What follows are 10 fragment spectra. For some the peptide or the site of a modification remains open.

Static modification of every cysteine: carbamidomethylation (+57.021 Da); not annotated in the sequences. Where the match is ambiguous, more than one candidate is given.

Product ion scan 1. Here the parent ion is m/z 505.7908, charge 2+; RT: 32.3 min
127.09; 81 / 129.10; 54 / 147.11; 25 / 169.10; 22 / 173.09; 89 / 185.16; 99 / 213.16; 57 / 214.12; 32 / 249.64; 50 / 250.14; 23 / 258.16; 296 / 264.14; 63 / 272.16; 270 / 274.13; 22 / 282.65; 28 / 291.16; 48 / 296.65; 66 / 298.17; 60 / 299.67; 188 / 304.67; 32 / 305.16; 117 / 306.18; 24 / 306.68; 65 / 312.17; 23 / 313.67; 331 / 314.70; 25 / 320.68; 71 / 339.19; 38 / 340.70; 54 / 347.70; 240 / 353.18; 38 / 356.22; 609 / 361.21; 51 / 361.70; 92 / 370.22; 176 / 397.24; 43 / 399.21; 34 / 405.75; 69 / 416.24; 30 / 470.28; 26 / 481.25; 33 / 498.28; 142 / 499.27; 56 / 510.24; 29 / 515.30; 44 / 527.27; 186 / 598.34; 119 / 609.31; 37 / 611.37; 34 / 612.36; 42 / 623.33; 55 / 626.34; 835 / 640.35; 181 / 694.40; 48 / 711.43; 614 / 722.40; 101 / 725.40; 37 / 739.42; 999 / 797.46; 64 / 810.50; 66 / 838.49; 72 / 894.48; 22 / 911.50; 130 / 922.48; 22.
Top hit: unknown

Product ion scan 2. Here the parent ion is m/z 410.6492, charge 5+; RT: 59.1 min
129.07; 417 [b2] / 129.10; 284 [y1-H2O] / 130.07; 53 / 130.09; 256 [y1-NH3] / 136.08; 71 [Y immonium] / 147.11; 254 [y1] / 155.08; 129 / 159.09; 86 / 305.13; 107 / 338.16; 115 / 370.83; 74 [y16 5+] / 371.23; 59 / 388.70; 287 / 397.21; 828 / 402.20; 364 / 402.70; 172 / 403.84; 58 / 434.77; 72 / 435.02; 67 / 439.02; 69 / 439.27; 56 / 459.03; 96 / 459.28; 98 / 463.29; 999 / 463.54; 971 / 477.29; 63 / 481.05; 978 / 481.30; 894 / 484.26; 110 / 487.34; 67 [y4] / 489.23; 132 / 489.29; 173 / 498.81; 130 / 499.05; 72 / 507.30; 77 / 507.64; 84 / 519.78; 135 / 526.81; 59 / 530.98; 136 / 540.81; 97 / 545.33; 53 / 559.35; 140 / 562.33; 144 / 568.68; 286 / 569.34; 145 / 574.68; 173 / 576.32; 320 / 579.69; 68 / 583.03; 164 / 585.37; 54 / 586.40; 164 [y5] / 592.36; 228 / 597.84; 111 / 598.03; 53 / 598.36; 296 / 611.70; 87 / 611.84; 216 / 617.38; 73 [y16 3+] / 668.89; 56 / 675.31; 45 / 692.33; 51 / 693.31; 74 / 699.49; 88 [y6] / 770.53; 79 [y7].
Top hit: GAAPHTRRVGYLALVRLAK (prob. 90%)
Theoretical neutral mass: 2048.2119 Da
Bond coverage: 7 of 18

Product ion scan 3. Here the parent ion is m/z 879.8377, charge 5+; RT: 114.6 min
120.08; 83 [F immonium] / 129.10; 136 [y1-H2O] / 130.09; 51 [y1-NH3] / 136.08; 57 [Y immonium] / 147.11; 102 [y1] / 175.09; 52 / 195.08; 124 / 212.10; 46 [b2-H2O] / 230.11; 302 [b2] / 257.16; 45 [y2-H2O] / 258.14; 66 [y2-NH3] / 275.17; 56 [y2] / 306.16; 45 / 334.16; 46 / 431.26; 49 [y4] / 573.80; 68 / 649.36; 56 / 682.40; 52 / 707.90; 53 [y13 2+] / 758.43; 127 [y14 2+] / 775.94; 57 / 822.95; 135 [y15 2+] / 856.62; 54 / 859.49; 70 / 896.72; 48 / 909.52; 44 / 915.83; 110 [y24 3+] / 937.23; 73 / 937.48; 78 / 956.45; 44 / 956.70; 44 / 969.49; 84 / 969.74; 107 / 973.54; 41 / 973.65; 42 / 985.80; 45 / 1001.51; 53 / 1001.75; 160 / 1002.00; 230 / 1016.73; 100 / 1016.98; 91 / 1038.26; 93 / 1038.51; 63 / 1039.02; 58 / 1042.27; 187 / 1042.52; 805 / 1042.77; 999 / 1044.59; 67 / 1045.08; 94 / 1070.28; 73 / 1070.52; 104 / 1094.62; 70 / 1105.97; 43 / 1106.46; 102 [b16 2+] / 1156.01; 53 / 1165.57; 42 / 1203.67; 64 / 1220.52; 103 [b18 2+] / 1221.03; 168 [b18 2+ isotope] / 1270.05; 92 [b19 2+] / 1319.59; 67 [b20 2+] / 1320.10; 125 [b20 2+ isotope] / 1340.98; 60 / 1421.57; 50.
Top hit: TQYEEYIYRCEDERFELDVVIETNASTIRVLEGVQK (prob. 90%)
Theoretical neutral mass: 4394.1376 Da
Bond coverage: 12 of 35

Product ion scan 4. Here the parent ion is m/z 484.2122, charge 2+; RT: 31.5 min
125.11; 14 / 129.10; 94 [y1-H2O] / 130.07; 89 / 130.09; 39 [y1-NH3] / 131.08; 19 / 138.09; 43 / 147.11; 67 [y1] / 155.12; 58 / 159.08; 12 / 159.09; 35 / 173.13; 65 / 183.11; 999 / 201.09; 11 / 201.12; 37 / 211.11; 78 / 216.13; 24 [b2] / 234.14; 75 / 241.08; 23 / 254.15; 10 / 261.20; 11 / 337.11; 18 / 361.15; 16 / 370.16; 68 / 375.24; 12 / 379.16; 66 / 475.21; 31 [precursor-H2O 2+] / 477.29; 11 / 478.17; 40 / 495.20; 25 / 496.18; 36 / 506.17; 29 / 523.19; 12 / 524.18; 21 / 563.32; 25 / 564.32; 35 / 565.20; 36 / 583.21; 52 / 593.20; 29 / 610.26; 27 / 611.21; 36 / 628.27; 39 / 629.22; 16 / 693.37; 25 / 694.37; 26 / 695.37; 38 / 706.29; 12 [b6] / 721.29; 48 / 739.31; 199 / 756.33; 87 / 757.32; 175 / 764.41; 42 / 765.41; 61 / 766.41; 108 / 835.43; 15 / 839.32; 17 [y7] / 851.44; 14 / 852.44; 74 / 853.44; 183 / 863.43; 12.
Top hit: KSCESNDK (prob. 65%)

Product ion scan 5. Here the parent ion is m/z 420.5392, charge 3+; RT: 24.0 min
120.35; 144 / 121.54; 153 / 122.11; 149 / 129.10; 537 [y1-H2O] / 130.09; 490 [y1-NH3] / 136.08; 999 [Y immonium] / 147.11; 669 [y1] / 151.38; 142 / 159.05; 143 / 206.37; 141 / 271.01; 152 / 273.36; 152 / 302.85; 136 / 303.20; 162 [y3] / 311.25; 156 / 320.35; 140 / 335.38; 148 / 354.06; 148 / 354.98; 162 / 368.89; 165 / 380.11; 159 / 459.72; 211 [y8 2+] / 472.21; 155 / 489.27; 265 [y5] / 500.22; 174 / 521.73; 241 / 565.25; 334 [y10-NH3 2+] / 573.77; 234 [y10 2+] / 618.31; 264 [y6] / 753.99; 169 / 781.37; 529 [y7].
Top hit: LNNHYEGEGVK (prob. 99%)
Theoretical neutral mass: 1258.5942 Da
Bond coverage: 7 of 10

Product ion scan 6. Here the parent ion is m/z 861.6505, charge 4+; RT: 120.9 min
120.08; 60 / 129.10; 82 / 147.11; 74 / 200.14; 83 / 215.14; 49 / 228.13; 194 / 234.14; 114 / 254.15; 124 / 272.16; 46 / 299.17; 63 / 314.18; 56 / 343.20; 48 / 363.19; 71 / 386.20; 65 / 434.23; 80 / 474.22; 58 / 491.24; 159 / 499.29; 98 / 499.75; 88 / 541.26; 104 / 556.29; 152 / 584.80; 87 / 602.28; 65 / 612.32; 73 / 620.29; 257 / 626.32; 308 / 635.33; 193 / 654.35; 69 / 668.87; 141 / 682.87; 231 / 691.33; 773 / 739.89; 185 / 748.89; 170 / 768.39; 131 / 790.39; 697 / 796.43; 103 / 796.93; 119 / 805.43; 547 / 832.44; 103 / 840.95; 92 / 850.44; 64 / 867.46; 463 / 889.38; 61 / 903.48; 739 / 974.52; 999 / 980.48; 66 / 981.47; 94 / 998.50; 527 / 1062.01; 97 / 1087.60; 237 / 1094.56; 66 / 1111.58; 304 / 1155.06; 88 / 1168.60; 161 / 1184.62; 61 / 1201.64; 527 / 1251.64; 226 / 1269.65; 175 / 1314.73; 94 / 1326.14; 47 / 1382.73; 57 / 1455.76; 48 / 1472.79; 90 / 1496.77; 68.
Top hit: unknown

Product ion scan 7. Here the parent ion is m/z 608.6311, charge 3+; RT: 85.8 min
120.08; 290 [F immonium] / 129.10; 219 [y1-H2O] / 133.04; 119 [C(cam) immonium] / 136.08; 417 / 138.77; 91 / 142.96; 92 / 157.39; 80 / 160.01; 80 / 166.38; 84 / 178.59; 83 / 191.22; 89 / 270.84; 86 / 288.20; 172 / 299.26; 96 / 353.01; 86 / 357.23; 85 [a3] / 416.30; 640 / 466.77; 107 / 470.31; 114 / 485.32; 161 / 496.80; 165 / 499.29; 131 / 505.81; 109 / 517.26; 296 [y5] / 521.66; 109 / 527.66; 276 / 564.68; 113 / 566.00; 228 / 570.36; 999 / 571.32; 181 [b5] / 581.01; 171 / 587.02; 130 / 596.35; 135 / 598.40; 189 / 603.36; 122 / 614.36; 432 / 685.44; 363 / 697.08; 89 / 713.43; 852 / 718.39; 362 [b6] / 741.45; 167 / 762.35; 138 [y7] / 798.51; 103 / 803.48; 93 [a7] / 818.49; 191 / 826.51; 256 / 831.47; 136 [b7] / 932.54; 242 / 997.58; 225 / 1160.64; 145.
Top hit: DRLSVFLCANMPGTDK (prob. 90%)
Theoretical neutral mass: 1822.8706 Da
Bond coverage: 5 of 15

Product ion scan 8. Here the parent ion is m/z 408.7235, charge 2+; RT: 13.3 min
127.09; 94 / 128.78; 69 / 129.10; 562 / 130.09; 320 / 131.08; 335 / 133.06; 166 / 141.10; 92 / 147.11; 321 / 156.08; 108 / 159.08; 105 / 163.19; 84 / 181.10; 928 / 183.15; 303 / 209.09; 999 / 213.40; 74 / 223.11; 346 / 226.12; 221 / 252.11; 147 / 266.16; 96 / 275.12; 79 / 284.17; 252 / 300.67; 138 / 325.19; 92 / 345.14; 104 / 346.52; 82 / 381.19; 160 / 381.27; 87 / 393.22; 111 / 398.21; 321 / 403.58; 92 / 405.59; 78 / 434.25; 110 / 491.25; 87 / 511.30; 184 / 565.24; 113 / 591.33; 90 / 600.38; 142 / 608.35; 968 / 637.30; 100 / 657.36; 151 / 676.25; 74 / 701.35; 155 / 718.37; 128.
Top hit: unidentified

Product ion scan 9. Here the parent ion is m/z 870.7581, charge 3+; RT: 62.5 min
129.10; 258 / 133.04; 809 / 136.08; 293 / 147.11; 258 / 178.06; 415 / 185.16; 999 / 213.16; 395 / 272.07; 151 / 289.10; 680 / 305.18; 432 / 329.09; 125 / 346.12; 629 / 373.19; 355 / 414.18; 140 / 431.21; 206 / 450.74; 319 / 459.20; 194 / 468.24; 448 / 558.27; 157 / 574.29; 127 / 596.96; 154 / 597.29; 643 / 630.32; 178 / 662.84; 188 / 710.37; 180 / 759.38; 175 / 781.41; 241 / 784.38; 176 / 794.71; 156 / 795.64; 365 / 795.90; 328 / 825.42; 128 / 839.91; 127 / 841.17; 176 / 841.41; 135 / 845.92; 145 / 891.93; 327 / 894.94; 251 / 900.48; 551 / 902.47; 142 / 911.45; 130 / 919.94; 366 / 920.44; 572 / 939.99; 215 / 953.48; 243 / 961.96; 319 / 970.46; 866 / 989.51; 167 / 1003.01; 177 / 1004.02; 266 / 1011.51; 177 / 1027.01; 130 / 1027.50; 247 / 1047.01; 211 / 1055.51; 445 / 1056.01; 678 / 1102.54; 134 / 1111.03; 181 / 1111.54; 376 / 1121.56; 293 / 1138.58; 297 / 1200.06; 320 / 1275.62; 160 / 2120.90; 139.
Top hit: no peptide assigned

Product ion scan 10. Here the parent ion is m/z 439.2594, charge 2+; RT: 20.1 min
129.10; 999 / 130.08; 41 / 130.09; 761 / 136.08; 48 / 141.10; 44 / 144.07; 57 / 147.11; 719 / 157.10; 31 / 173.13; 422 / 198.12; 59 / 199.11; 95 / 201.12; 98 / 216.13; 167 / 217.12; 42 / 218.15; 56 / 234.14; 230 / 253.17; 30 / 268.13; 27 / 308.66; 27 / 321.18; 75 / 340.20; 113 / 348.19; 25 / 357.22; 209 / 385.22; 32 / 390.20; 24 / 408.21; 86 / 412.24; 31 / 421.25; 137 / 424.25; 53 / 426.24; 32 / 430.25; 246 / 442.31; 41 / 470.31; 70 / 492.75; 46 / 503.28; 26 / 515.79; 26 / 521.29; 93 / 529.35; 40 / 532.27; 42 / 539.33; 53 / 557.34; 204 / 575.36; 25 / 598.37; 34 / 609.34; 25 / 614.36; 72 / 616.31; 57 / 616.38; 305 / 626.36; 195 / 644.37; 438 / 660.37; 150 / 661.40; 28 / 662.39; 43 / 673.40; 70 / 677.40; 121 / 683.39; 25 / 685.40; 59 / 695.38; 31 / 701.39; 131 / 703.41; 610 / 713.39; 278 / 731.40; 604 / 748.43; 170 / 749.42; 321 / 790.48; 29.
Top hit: not identified

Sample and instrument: The sample material stems from Trichoplusia ni. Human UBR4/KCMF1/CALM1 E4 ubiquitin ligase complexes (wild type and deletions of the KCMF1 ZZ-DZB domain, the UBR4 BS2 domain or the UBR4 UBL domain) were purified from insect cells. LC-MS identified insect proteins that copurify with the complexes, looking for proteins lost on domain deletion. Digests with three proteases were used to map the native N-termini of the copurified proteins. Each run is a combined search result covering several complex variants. Conditions of this sample: strain: High Five cells; material: purified recombinant human UBR4/KCMF1/CALM1 complex with copurified insect proteins; extract: HisTrap affinity and size-exclusion purification. Proteins were cut into peptides with trypsin. The instrument was Orbitrap Exploris 480, and the fragmentation method was HCD.